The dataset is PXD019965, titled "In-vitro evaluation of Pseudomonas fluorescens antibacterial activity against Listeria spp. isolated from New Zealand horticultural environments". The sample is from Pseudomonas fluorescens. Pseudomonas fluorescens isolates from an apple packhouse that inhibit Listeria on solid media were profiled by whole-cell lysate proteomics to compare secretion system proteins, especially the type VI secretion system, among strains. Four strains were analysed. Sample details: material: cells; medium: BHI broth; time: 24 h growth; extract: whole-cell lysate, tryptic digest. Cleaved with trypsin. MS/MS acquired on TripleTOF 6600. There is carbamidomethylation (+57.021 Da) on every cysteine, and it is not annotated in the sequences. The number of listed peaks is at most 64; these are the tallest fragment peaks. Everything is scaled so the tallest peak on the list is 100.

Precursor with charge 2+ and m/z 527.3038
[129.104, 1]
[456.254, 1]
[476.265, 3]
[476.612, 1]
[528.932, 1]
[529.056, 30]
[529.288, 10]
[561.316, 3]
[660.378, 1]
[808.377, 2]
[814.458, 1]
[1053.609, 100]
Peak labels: 561.316: y5+; 660.378: y6+; 814.458: y8+
Ranking:
1. (pyro)-QKGPVGVVMR (prob. 0.90)
Theoretical neutral mass: 1052.5801 Da
Share of listed intensity explained: 4%
Source protein: Undecaprenyl phosphate-alpha-4-amino-4-deoxy-L-arabinose arabinosyl transferase (arnT_2, A0A5E6MPP1)
Position in protein: 507-516
Protein's organism: Pseudomonas fluorescens